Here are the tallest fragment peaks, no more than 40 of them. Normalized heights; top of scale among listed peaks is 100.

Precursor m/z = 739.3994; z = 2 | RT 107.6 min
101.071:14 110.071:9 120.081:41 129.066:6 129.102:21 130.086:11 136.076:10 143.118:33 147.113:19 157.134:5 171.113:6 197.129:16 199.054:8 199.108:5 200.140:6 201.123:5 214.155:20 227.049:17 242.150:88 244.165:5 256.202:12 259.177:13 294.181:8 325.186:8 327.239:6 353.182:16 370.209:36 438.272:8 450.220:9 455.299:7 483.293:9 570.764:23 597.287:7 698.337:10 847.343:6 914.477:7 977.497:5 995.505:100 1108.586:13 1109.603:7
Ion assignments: 147.113 = y1 +K, 450.220 = y4 +SSE, 597.287 = y5 +F, 698.337 = y6 +T, 995.505 = y9 +PTV, 1108.586 = y10 +I, 129.066 = b2 +GA, 242.150 = b3 +I, 370.209 = b4 +Q, 483.293 = b5 +I, 129.102 = y1-18, 130.086 = y1-17, 977.497 = y9-18, 353.182 = b4-17, 101.071 = a2, 214.155 = a3, 455.299 = a5, 171.113 = int PT-28, 199.108 = int PT, 201.123 = int TV, 120.081 = imm F
Candidate: GAIQIPTVTFSSEK - secure
Molecular formula: C66H108N16O22
Theoretical neutral mass: 1476.7824 Da
Precursor error: +1.2 ppm
Bond coverage: 8 of 13
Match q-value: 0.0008
Protein's organism: Homo sapiens
Residues whose order the peaks leave open: G1-A2, P6-V8, S11-E13

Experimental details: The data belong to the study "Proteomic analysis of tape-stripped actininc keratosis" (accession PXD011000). organism=Homo sapiens. The study evaluates tape stripping of the stratum corneum as a non-invasive way to profile the skin proteome in actinic keratosis. Tape strips from lesional and normal skin of five patients were analysed by label-free LC-MS/MS, each in two technical replicate injections. Experimental condition: material: skin stratum corneum (tape strip); clinical group: actinic keratosis lesion. Peptides were generated by digestion with trypsin. Fragmentation by HCD; spectra measured on Q Exactive.